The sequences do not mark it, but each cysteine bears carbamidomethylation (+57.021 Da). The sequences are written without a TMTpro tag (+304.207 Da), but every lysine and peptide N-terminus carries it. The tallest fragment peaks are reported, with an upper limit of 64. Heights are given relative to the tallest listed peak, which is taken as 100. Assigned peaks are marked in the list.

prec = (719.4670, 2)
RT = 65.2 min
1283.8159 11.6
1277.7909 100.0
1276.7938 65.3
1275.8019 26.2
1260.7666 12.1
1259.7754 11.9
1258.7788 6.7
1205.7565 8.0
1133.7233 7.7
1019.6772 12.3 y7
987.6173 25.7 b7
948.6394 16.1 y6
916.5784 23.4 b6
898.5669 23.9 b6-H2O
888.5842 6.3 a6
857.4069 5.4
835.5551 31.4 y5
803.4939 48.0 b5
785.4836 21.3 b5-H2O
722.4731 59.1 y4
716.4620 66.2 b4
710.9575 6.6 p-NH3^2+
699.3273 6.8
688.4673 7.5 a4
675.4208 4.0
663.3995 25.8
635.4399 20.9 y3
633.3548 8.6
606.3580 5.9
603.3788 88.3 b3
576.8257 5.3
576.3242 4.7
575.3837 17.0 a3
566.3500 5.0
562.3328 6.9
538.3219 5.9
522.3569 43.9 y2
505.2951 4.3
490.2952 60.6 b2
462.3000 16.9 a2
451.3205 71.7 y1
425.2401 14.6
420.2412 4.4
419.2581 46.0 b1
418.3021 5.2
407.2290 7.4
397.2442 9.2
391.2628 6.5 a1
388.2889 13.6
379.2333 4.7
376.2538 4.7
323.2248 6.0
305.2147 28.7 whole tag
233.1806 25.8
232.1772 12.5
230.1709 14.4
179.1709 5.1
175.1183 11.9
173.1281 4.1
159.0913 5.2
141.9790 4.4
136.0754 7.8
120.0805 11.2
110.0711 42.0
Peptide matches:
  NALLSLAK (confidence 99%)
Share of listed intensity explained: 58%
From protein: Annexin A1 (ANXA1, P04083)
Protein positions: 178-185
Protein's organism: Homo sapiens
Observed mass: 1436.919 Da

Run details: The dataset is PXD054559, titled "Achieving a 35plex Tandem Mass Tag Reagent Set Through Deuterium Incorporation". Origin (species): Homo sapiens. Experimental condition: material: cells. Cleaved with trypsin. Fragmentation technique: HCD.